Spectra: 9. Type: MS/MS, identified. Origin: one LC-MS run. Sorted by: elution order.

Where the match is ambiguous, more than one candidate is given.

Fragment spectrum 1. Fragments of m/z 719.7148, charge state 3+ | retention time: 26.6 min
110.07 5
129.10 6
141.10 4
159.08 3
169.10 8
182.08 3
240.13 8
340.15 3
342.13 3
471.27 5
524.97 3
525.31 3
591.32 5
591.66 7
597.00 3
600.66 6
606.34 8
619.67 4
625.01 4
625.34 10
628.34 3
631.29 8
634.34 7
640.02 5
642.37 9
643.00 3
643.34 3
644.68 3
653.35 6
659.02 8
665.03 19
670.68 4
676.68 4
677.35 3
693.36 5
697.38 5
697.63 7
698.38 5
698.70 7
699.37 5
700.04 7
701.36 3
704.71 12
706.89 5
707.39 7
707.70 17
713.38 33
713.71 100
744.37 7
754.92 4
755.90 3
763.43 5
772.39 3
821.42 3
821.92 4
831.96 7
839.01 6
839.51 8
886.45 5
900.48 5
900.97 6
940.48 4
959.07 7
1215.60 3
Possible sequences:
1. KTREGNVRVSRELPGHTGY isolated at M+1 | fairly confident, 90%
Neutral mass: 2156.123 Da (M+1 peak)
Fragment assignments:
110.07 Imm-H
159.08 int TG
182.08 y1
340.15 y3
471.27 b8^2
631.29 y6
642.37 b11^2
643.00 y17^3
676.68 y18^3
677.35 y12-H2O^2
698.38 b12-NH3^2
706.89 b12^2
713.38 precursor-H2O^3
713.71 precursor-NH3^3
744.37 y7
754.92 b13-NH3^2
763.43 b13^2
821.42 y15^2
821.92 y15^2+i
831.96 b15-NH3^2
900.48 b16-NH3^2
900.97 b16-NH3^2+i
1215.60 y11

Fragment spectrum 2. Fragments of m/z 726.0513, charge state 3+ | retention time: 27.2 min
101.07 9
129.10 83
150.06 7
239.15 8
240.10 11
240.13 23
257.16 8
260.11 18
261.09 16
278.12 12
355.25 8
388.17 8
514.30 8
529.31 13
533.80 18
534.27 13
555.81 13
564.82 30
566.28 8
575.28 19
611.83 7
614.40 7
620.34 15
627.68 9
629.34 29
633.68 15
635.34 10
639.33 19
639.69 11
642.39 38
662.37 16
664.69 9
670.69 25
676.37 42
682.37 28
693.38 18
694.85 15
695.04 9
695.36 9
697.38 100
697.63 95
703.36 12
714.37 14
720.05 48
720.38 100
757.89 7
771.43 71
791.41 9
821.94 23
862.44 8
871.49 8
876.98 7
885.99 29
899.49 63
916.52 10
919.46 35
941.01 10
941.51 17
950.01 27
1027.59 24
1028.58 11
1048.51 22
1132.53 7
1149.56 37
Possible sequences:
1. RVVSSIEQKTEGAEKKQQM | confident, 99%
Precursor mass error: +0.1 ppm
Neutral mass: 2175.132 Da
Fragment assignments:
101.07 Imm-Q
150.06 y1
239.15 b2-NH3
257.16 int QK
260.11 y2-H2O
261.09 y2-NH3
278.12 y2
355.25 b3
388.17 y3-H2O
514.30 b9^2
529.31 b5
534.27 y4
555.81 b10-H2O^2
564.82 b10^2
566.28 y10-H2O^2
575.28 y10^2
614.40 a6
620.34 b11-H2O^2
629.34 b11^2
639.33 y11^2
642.39 b6
662.37 y5
693.38 b13^2
694.85 y12-NH3^2
703.36 y12^2
720.05 precursor-H2O^3
720.38 precursor-NH3^3
757.89 b14^2
771.43 b7
791.41 y6
821.94 b15^2
862.44 y7
871.49 a8
876.98 b16-H2O^2
885.99 b16^2
899.49 b8
919.46 y8
941.01 b17-H2O^2
941.51 b17-NH3^2
950.01 b17^2
1027.59 b9
1048.51 y9
1132.53 y10-NH3
1149.56 y10

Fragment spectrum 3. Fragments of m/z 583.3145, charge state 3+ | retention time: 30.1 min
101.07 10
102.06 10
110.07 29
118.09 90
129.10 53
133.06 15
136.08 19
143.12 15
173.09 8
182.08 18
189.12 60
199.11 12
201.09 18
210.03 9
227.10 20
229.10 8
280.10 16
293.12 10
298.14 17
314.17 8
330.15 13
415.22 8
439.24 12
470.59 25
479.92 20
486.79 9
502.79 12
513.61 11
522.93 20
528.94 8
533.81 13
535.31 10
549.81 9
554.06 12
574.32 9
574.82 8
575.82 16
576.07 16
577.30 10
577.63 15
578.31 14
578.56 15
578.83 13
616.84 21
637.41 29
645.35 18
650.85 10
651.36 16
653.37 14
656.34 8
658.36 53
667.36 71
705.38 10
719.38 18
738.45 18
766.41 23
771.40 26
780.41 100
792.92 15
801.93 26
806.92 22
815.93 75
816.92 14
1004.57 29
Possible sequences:
1. GAIVRQKNHPMTPEAV | fairly confident, 90%
Precursor mass error: +1.0 ppm
Neutral mass: 1746.922 Da
Fragment assignments:
101.07 a2
102.06 Imm-E
110.07 Imm-H
118.09 y1
173.09 int EA-CO
189.12 y2
199.11 int TP
201.09 int EA
227.10 int PE
229.10 int PM
298.14 int PEA
330.15 int PMT
415.22 y4
502.79 b9^2
616.84 b11^2
658.36 b12-H2O^2
667.36 b12^2
771.40 b14-H2O^2
780.41 b14^2
806.92 b15-H2O^2
815.93 b15^2
1004.57 b9

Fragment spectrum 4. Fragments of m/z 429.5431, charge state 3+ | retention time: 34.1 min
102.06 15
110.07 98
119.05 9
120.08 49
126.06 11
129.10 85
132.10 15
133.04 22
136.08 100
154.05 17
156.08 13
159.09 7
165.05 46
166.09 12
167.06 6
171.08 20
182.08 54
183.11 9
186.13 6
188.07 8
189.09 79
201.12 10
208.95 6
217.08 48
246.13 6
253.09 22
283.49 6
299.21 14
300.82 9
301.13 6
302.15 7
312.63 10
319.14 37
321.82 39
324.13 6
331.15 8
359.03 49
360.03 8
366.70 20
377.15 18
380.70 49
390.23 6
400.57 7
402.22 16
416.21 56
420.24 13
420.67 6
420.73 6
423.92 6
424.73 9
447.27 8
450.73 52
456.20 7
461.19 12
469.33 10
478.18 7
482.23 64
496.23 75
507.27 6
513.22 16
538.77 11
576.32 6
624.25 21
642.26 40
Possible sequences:
1. HDTRIHAC(cam)LY isolated at M+1 | confident, 99%
Neutral mass: 1285.607 Da (M+1 peak)
Fragment assignments:
110.07 Imm-H
133.04 Imm-C(cam)
136.08 Imm-Y
182.08 y1
253.09 b2
380.70 b6^2
416.21 b7^2
496.23 b8^2

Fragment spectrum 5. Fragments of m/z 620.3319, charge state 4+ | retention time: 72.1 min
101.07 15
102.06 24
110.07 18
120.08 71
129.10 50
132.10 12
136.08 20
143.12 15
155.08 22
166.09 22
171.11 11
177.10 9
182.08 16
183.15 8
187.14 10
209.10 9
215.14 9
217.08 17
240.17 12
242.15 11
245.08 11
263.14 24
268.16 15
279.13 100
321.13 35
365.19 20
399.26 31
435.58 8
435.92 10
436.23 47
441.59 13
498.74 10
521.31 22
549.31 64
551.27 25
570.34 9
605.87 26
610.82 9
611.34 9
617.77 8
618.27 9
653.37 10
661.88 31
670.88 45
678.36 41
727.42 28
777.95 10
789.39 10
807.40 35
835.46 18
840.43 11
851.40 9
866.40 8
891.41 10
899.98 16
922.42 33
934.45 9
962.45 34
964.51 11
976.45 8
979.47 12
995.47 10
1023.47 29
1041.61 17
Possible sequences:
1. KRLGIEKTDPTTLTDEEINRF isolated at M+2 | fairly confident, 90%
Neutral mass: 2477.298 Da (M+2 peak)
Fragment assignments:
102.06 Imm-E
120.08 Imm-F
143.12 int LG-CO
166.09 y1
171.11 int LG
187.14 int TL-CO
215.14 int TL
217.08 int TD
245.08 int DE
436.23 y3
521.31 b9^2
549.31 y4
661.88 b12-H2O^2
670.88 b12^2
678.36 y5
727.42 b13^2
777.95 b14^2
789.39 y6-H2O
807.40 y6
835.46 b15^2
899.98 b16^2
922.42 y7
964.51 b17^2
1023.47 y8
1041.61 b9

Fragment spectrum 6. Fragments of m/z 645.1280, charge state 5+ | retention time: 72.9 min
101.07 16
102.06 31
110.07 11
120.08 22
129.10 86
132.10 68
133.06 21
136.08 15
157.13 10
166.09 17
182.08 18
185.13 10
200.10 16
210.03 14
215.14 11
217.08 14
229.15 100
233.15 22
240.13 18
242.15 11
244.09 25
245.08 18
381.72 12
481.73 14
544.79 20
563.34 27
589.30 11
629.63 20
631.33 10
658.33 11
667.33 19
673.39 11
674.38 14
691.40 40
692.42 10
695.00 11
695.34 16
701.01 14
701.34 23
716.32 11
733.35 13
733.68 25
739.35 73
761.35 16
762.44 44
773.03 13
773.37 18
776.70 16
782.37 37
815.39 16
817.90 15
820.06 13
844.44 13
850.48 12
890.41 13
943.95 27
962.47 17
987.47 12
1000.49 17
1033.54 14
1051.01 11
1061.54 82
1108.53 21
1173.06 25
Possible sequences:
1. DQKSQEVEDKTRANEQLTDELAQKTTTL isolated at M+2 | fairly confident, 90%
Neutral mass: 3220.604 Da (M+2 peak)
Fragment assignments:
101.07 Imm-Q
102.06 Imm-E
132.10 y1
157.13 int LA-CO
185.13 int LA
200.10 int AQ
215.14 y2-H2O
217.08 int TD
233.15 y2
242.15 int QL
244.09 b2
245.08 int ED
381.72 y7^2
563.34 y5
629.63 b16^3
667.33 b17^3
673.39 y6-H2O
674.38 y6-NH3
691.40 y6
701.01 b18^3
701.34 b18^3+i
716.32 b6
739.35 b19^3
762.44 y7
782.37 b20^3
815.39 b7
820.06 b21^3
943.95 b16^2
1000.49 b17^2
1051.01 b18^2
1108.53 b19^2
1173.06 b20^2

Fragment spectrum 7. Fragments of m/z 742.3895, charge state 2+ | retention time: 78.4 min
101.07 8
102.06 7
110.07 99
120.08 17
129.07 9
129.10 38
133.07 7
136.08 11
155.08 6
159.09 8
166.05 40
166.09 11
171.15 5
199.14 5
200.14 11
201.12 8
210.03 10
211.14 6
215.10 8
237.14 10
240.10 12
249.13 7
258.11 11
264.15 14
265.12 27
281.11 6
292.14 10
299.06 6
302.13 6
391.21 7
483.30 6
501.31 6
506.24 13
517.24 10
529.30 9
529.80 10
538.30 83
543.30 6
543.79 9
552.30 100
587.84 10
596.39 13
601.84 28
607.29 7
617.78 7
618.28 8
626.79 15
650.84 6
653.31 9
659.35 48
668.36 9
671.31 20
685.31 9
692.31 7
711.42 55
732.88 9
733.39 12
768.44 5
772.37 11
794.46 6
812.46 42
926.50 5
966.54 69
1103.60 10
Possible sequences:
1. RVNLIDTPGHVDF isolated at M+1 | confident, 99%
Neutral mass: 1482.764 Da (M+1 peak)
Fragment assignments:
110.07 Imm-H
120.08 Imm-F
155.08 int PG
166.09 y1
215.10 int VD
237.14 int HV
281.11 y2
292.14 int PGH
391.21 int PGHV
483.30 b4
506.24 int PGHVD
517.24 y4
543.30 b10-H2O^2
543.79 b10-NH3^2
552.30 b10^2
596.39 b5
601.84 b11^2
650.84 b12-NH3^2
653.31 y6-H2O
659.35 b12^2
671.31 y6
711.42 b6
732.88 precursor-H2O^2
772.37 y7
794.46 b7-H2O
812.46 b7
966.54 b9
1103.60 b10

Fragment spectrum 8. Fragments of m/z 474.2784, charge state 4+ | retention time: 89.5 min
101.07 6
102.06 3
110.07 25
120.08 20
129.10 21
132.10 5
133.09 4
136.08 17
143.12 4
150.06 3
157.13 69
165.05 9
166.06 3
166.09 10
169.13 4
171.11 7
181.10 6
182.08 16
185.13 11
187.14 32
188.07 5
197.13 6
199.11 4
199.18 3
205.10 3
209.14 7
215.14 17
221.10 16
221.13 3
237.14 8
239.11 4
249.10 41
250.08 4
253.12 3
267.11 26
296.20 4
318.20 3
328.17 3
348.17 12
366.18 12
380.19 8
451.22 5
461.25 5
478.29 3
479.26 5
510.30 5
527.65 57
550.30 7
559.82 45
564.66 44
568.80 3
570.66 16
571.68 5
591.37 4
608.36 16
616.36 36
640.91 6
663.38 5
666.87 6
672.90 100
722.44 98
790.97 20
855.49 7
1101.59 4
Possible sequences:
1. AIEHVIIPRIERTLAY | confident, 99%
Precursor mass error: +0.5 ppm
Neutral mass: 1893.084 Da
Fragment assignments:
102.06 Imm-E
110.07 Imm-H
136.08 Imm-Y
157.13 a2
182.08 y1
185.13 b2
187.14 int TL-CO
197.13 int TL-H2O
209.14 int HV-CO
215.14 int TL
237.14 int HV
239.11 int EH-CO
249.10 int EH-H2O
253.12 y2
267.11 int EH
348.17 int EHV-H2O
366.18 int EHV
380.19 int IEH
479.26 int IEHV
510.30 b13^3
527.65 y13^3
550.30 b5
559.82 y9^2
570.66 y14^3
571.68 b15^3
608.36 y15^3
616.36 y10^2
663.38 b6
672.90 y11^2
722.44 y12^2
790.97 y13^2
855.49 y14^2

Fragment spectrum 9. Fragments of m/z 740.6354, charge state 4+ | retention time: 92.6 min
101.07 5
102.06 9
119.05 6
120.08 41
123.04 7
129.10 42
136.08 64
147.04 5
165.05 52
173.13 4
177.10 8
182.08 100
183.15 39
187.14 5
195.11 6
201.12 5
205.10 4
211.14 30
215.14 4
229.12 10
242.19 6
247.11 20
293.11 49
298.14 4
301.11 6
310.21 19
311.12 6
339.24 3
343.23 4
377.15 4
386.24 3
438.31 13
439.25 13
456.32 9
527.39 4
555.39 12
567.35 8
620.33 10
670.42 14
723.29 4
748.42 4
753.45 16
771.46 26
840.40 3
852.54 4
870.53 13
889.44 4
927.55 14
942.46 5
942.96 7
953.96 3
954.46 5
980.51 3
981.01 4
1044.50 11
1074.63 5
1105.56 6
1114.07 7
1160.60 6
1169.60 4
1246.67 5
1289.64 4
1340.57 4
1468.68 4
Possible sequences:
1. KLTIVDTVGFGDQINKDDSYKPIVEY isolated at M+2 | confident, 99%
Neutral mass: 2958.512 Da (M+2 peak)
Fragment assignments:
101.07 Imm-Q
102.06 Imm-E
120.08 Imm-F
136.08 Imm-Y
173.13 int TV-CO
177.10 int GF-CO
182.08 y1
183.15 int PI-CO
187.14 int LT-CO
201.12 int TV
205.10 int GF
211.14 int PI
215.14 int LT
229.12 int VE
242.19 b2
293.11 y2-H2O
301.11 int GDQ
310.21 int PIV
311.12 y2
339.24 int KPI
343.23 b3
377.15 int GFGD
386.24 b7^2
438.31 b4-H2O
439.25 int PIVE
456.32 b4
527.39 a5
555.39 b5
620.33 y5
670.42 b6
748.42 y6
753.45 b7-H2O
771.46 b7
870.53 b8
927.55 b9
942.46 y16^2
942.96 y16^2+i
980.51 b18^2
981.01 b18^2+i
1044.50 y18^2
1074.63 b10
1105.56 b20^2
1160.60 b21-H2O^2
1169.60 b21^2
1246.67 b12

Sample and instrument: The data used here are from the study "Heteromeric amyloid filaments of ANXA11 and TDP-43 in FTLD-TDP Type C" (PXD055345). This one is from Homo sapiens. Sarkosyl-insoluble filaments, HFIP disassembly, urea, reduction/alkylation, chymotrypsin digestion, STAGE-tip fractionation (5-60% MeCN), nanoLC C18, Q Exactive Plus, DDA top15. Sample conditions: material: prefrontal cortex, sarkosyl-insoluble filament extract; clinical group: FTLD-TDP type C; extract: sarkosyl-insoluble, chymotrypsin digest; fraction: 3. The proteins had been digested by chymotrypsin. Instrument used: Q Exactive Plus. Fragmentation used: HCD.